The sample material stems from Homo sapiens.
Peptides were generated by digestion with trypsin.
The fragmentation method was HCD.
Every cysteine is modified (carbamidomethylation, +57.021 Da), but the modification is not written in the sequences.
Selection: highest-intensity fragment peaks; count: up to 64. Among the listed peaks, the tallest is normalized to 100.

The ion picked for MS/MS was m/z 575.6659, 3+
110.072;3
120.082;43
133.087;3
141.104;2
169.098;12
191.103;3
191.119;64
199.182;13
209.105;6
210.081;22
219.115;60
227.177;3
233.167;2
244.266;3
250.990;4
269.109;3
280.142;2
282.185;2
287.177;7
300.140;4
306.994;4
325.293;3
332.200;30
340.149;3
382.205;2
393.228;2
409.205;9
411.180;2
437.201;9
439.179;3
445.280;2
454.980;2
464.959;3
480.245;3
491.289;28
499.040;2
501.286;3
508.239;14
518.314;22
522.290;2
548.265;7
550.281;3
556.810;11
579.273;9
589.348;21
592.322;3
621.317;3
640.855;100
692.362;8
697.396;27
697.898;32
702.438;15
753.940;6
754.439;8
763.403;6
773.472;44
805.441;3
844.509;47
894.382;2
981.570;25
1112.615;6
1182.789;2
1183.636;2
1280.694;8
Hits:
  AFILPAMHAALAPVFR [99%]
Chemical formula: C83H129N21O17S
Calculated mass: 1723.9596 Da
From protein: Galactoside alpha-(1,2)-fucosyltransferase 1 (FUT1, P19526)
Residues: 110-125
Order not fixed by the main ion series: A1-F2, P13-R16
Annotated peaks: 110.07 -> imm H, 120.08 -> imm F, 141.10 -> internal-PA-28, 169.10 -> internal-PA, 191.12 -> a2, 199.18 -> internal-IL-28, 209.11 -> internal-HA, 219.12 -> b2, 227.18 -> internal-IL, 269.11 -> internal-MH, 280.14 -> internal-HAA, 282.19 -> internal-LPA, 300.14 -> internal-PAM, 332.20 -> b3, 340.15 -> internal-AMH, 393.23 -> internal-HAAL, 437.20 -> internal-PAMH, 445.28 -> b4, 491.29 -> y9^2, 501.29 -> y4-17, 508.24 -> internal-PAMHA, 518.31 -> y4, 556.81 -> y10^2, 579.27 -> internal-PAMHAA, 589.35 -> y5, 592.32 -> y11^2, 640.86 -> y12^2, 697.40 -> y13^2, 697.90 -> y13^2 M+1, 702.44 -> y6, 753.94 -> y14^2, 754.44 -> y14^2 M+1, 773.47 -> y7, 844.51 -> y8, 981.57 -> y9, 1112.62 -> y10, 1280.69 -> y12